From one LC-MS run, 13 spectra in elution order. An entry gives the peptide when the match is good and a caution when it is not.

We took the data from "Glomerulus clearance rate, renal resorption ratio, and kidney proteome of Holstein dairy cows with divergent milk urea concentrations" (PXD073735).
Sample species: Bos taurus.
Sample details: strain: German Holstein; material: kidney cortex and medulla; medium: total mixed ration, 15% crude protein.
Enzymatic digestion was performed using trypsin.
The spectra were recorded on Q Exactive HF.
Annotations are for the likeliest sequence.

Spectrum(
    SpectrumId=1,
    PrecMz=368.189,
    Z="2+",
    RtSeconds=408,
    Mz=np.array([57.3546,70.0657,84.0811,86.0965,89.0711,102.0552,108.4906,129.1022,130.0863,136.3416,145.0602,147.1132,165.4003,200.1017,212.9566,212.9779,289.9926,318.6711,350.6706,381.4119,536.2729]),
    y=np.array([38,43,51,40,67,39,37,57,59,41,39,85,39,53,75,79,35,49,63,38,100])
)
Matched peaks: none
Assignment: no reliable match
Measured neutral mass: 734.363 Da

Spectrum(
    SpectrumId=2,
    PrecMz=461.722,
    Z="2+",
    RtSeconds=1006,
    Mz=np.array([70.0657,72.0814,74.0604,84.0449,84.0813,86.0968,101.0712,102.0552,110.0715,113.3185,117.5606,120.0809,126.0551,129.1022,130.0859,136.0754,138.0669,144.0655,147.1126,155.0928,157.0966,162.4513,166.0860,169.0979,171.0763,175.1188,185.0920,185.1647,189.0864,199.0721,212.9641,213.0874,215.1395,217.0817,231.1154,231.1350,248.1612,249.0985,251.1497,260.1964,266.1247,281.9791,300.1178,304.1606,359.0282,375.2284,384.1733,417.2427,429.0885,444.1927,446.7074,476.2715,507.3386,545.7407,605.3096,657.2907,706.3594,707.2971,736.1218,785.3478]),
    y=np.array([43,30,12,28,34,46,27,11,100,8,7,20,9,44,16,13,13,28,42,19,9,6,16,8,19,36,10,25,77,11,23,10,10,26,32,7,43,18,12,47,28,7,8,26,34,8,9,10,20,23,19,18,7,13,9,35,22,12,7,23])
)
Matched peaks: 147.1126 -> y_1; 260.1964 -> y_2; 476.2715 -> y_4; 605.3096 -> y_5; 706.3594 -> y_6; 217.0817 -> b_2; 129.1022 -> y_1-H2O; 130.0859 -> y_1-NH3; 199.0721 -> b_2-H2O; 300.1178 -> b_3-H2O; 189.0864 -> a_2; 74.0604 -> Imm-T; 84.0449 -> Imm-E-H2O; 84.0813 -> Imm-K-NH3; 86.0968 -> Imm-L/I; 102.0552 -> Imm-E
Assignment: DTTETDLK
Confidence: 95%
Measured neutral mass: 921.429 Da

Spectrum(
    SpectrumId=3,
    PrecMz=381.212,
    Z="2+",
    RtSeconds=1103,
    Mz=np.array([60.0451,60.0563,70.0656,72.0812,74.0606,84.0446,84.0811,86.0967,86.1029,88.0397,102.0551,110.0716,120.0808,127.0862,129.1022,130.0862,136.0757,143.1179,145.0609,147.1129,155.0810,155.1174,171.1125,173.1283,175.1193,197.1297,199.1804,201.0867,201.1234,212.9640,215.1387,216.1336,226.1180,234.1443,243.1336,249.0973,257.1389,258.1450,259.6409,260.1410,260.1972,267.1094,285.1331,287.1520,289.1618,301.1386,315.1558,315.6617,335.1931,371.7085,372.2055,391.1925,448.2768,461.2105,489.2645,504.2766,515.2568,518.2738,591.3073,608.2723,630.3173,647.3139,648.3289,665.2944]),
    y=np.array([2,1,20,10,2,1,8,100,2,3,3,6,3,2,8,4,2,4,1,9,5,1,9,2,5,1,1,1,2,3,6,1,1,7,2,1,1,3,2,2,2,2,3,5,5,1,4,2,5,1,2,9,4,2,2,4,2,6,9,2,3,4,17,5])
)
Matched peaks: 175.1193 -> y_1; 391.1925 -> y_3; 504.2766 -> y_4; 591.3073 -> y_5; 648.3289 -> y_6; 171.1125 -> b_2; 258.1450 -> b_3; 287.1520 -> y_5-H2O 2+; 630.3173 -> y_6-H2O; 315.6617 -> y_6-H2O 2+; 143.1179 -> a_2; 372.2055 -> prec-H2O 2+; 145.0609 -> internal GS; 173.1283 -> internal SL-CO; 201.1234 -> internal SL; 60.0451 -> Imm-S; 84.0446 -> Imm-E-H2O; 86.0967 -> Imm-L/I; 102.0551 -> Imm-E
Assignment: LGSLSER
Confidence: 75%
Also possible: none of these (confidence 25%)
Measured neutral mass: 760.409 Da

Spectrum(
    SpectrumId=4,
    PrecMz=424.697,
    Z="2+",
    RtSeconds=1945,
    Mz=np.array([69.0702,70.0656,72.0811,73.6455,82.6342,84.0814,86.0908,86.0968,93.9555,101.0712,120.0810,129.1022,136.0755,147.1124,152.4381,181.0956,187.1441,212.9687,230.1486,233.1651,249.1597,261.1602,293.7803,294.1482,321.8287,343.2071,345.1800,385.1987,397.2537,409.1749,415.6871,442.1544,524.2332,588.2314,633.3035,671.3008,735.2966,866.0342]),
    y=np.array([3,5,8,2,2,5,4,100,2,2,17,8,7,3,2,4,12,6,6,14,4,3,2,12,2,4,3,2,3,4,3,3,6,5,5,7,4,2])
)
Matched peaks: none
Assignment: not identified
Measured neutral mass: 847.379 Da

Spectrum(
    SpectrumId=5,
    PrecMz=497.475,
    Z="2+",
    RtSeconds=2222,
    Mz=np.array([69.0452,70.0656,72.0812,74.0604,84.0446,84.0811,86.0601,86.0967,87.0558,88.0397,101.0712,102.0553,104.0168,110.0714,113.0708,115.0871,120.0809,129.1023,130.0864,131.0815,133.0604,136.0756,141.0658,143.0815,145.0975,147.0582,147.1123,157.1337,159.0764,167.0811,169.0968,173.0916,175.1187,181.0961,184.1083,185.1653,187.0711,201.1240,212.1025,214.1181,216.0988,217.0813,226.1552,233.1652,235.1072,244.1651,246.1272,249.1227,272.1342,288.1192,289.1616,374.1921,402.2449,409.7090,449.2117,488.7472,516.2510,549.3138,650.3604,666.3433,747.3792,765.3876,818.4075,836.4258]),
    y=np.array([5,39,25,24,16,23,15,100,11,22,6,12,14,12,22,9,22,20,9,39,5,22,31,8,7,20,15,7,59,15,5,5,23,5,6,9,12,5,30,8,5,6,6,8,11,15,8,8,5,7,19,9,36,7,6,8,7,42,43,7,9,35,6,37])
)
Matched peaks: none
Assignment: no confident match
Measured neutral mass: 992.935 Da
Several fragments fit a peptide of similar m/z: GTADTFLNR (2+, m/z 497.75): 159.0764 -> b_2; 175.1187 -> y_1; 289.1616 -> y_2; 402.2449 -> y_3; 549.3138 -> y_4; 650.3604 -> y_5; 765.3876 -> y_6; 836.4258 -> y_7

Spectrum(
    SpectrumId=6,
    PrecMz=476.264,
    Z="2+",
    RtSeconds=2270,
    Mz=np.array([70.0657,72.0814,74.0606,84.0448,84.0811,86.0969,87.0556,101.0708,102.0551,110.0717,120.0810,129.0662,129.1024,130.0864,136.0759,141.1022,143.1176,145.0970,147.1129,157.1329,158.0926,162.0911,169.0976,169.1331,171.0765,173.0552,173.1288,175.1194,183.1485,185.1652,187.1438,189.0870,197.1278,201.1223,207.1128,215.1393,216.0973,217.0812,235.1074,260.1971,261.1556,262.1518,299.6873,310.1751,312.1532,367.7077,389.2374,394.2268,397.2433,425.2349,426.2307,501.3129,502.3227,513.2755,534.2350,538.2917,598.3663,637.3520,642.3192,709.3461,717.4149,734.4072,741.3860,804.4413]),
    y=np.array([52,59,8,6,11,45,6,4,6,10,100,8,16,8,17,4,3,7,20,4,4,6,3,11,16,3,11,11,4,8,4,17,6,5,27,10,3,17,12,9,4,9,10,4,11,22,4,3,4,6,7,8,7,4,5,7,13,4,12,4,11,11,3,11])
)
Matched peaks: 147.1129 -> y_1; 260.1971 -> y_2; 389.2374 -> y_3; 502.3227 -> y_4; 717.4149 -> y_6; 804.4413 -> y_7; 235.1074 -> b_2; 129.1024 -> y_1-H2O; 130.0864 -> y_1-NH3; 207.1128 -> a_2; 74.0606 -> Imm-T; 84.0448 -> Imm-E-H2O; 84.0811 -> Imm-K-NH3; 86.0969 -> Imm-L/I; 87.0556 -> Imm-N; 102.0551 -> Imm-E; 120.0810 -> Imm-F
Assignment: FSNTLEIK
Confidence: 85%
Also possible: none of these (confidence 15%)
Measured neutral mass: 950.513 Da

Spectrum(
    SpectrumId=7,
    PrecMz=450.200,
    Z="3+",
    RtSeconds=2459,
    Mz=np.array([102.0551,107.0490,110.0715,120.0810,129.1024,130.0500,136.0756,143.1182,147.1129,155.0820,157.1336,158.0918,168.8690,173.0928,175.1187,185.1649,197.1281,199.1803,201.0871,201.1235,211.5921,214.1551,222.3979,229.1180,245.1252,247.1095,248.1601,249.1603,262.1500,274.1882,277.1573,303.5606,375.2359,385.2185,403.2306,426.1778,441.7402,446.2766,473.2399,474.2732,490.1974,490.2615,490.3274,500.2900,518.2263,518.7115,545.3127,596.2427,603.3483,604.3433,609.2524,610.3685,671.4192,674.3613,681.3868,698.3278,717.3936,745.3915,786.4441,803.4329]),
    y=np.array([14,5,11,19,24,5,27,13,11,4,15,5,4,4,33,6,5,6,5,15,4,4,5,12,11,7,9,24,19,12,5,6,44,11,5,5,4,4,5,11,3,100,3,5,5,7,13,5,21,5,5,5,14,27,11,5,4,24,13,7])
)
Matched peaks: none
Assignment: not identified
Measured neutral mass: 1347.578 Da
Several fragments fit a peptide of similar m/z: KVM[+15.9949]VAEALDISR (3+, m/z 449.91): 175.1187 -> y_1; 262.1500 -> y_2; 375.2359 -> y_3; 474.2732 -> b_4; 490.2615 -> y_4; 545.3127 -> b_5; 603.3483 -> y_5; 745.3915 -> b_7

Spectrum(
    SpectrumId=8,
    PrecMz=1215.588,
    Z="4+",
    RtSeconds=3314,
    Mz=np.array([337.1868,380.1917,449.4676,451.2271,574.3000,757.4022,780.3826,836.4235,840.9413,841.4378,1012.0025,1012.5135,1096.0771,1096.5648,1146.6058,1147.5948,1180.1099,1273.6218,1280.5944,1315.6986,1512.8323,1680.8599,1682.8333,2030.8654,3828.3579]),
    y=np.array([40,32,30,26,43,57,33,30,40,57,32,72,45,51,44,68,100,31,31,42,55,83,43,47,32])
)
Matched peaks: none
Assignment: not identified
Measured neutral mass: 4858.323 Da

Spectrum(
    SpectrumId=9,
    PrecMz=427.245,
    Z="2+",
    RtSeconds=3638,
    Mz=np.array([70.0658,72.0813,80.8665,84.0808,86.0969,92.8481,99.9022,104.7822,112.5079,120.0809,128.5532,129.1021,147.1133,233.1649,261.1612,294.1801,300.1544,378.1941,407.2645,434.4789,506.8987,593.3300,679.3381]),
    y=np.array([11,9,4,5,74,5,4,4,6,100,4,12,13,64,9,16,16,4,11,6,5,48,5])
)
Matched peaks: none
Assignment: no peptide assigned
Measured neutral mass: 852.475 Da

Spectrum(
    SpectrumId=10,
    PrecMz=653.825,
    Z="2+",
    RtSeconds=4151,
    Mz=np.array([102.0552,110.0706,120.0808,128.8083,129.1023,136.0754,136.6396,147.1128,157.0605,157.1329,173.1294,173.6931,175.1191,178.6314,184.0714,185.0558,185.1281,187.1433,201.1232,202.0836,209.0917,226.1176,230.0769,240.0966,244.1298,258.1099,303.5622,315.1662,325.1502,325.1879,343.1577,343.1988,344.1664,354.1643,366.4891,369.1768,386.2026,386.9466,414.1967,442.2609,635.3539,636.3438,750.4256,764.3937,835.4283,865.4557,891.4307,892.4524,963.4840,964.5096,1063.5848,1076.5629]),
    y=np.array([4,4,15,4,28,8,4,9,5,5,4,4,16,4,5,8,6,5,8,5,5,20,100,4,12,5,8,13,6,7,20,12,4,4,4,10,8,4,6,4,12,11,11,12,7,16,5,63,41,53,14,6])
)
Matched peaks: 175.1191 -> y_1; 764.3937 -> y_7; 835.4283 -> y_8; 963.4840 -> y_9; 1076.5629 -> y_10; 344.1664 -> b_3; 102.0552 -> Imm-E
Assignment: [+42.0106]-MGLQASKAESSR
Confidence: 65%
Also possible: none of these (confidence 35%)
Measured neutral mass: 1305.635 Da

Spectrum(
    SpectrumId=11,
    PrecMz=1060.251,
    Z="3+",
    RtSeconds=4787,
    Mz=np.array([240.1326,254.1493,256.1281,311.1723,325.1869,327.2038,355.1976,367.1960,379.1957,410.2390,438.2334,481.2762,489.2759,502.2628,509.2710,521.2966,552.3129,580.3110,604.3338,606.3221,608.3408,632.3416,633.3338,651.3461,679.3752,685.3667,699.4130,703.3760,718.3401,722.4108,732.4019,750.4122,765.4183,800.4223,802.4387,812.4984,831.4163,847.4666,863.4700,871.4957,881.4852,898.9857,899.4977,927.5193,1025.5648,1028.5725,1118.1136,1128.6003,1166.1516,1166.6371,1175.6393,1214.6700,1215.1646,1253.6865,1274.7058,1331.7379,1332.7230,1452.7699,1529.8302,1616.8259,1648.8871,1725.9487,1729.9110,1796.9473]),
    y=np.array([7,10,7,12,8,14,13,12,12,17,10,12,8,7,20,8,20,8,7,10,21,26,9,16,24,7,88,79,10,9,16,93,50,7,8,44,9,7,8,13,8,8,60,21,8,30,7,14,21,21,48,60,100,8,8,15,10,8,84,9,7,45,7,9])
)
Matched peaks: none
Assignment: no peptide assigned
Measured neutral mass: 3177.731 Da

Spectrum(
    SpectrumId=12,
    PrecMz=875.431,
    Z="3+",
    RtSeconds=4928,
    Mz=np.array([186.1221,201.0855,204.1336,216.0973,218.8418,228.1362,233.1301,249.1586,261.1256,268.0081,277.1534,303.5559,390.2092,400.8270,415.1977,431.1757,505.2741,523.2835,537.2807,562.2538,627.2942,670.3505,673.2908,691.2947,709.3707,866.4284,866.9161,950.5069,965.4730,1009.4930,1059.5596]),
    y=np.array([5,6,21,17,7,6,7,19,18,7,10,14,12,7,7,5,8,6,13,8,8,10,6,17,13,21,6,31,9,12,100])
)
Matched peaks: none
Assignment: no confident match
Measured neutral mass: 2623.271 Da

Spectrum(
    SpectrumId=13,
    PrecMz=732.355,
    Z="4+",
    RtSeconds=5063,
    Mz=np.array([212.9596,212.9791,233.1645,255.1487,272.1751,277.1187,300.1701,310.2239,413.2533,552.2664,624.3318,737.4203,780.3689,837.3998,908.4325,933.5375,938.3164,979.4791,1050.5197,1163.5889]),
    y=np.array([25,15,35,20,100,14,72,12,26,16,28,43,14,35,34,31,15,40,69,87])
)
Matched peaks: none
Assignment: no reliable match
Measured neutral mass: 2925.391 Da
Several fragments fit a peptide of similar m/z: WLLAAAGVEFEEK (2+, m/z 731.88): 300.1701 -> b_2; 413.2533 -> b_3; 552.2664 -> y_4; 837.3998 -> y_7; 908.4325 -> y_8; 979.4791 -> y_9; 1163.5889 -> y_11